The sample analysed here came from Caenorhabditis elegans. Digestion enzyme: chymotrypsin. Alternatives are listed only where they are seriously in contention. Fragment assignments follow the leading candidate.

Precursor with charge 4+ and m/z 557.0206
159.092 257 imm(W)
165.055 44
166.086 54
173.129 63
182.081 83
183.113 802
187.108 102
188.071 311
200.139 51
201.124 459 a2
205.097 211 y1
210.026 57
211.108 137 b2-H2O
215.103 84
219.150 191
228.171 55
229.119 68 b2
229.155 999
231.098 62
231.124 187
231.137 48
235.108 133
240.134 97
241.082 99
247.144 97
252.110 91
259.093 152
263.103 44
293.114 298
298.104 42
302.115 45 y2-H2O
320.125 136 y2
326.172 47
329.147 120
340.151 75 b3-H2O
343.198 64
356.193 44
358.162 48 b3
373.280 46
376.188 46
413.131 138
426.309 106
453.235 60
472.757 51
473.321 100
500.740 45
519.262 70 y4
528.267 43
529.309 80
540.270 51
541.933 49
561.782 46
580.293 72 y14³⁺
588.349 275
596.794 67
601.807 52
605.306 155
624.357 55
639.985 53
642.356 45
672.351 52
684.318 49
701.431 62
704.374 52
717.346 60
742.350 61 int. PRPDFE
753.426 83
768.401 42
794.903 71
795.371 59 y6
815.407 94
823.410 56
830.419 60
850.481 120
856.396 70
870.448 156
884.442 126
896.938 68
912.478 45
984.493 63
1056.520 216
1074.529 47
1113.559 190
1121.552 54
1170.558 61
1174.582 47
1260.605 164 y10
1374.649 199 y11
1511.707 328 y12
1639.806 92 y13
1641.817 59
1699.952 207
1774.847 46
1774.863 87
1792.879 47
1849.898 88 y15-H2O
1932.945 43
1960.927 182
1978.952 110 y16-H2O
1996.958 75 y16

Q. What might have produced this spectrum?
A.
1. EVEEVKHNPRPDFEKADW (99%)

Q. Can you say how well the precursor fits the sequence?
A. Expected m/z 557.0210; deviation -0.7 ppm.

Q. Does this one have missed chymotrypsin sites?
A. It contains 1, located after F13.

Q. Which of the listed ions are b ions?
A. b2 and b3.